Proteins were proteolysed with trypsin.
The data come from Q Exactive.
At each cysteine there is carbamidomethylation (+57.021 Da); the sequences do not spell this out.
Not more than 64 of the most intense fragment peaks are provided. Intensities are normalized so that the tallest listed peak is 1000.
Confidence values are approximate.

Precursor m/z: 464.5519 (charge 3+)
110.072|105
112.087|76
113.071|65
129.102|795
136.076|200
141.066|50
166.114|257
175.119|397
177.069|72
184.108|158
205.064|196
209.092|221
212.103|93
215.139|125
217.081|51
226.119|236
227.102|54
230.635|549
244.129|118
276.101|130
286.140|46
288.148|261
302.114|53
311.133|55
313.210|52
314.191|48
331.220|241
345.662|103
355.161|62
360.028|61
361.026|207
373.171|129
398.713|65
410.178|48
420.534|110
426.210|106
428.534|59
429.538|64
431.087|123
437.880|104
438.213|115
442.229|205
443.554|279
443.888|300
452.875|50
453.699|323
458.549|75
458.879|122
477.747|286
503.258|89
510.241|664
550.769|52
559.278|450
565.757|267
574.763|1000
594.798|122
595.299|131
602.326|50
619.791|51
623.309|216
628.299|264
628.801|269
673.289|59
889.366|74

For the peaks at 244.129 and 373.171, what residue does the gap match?
Peak-to-peak difference 129.042; matches glutamate (E), residue mass 129.043.

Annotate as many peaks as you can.
175.119	y1 +R
331.220	y2 +R
166.114	y2^2+
230.635	y3^2+ +E
288.148	y4^2+ +D
345.662	y5^2+ +D
453.699	y7^2+ +SE
510.241	y8^2+ +I
574.763	y9^2+ +E
426.210	y10^3+ +K
244.129	b2 +DK
373.171	b3 +E
313.210	y2-H2O
314.191	y2-NH3
673.289	y5-NH3
889.366	y7-NH3
565.757	y9-H2O^2+
226.119	b2-H2O
227.102	b2-NH3
355.161	b3-H2O
458.549	p-H2O^3+
458.879	p-NH3^3+
217.081	internal SE
112.087	immonium R-NH3

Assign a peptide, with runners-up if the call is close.
DKEISEDDERR 0.99